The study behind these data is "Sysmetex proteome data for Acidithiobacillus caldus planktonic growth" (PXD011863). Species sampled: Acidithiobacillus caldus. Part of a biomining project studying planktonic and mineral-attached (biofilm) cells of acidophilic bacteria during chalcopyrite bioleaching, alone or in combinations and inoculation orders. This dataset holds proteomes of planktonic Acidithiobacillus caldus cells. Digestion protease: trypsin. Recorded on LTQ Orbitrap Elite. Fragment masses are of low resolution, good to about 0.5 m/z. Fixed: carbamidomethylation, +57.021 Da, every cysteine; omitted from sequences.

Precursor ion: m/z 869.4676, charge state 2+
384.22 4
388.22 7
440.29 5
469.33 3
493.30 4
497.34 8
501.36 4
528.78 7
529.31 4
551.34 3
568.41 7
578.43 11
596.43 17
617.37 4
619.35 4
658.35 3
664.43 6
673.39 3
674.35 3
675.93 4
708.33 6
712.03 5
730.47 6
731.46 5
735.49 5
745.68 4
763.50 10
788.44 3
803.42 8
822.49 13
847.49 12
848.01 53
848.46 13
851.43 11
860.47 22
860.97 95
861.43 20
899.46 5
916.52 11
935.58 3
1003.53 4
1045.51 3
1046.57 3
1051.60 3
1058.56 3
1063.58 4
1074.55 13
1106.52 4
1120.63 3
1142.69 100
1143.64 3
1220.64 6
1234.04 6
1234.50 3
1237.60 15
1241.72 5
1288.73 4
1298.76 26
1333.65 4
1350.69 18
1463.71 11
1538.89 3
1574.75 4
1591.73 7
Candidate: [Carbamyl]-RYSPQQISAYILQK
Match confidence: 85%
Runners-up: none
Chemical formula: C78H124N22O23; Calculated mass: 1736.9210 Da; Mass error: -0.2 ppm; Share of listed intensity explained: 30%; Bonds covered: 12 of 13; From protein: Chaperone protein DnaK (dnaK, A0A1E7YMD0); Measured neutral mass: 1736.921 Da
Ions assigned: 388.22 = y3; 501.36 = y4; 529.31 = b4-H2O; 596.43 = y10(2+); 658.35 = b5-NH3; 664.43 = y5; 735.49 = y6; 803.42 = b6; 822.49 = y7; 860.47 = precursor-H2O(2+); 899.46 = b7-NH3; 916.52 = b7; 935.58 = y8; 1003.53 = b8; 1063.58 = y9; 1074.55 = b9; 1220.64 = b10-NH3; 1237.60 = b10; 1288.73 = y11; 1333.65 = b11-NH3; 1350.69 = b11; 1463.71 = b12; 1538.89 = y13; 1574.75 = b13-NH3; 1591.73 = b13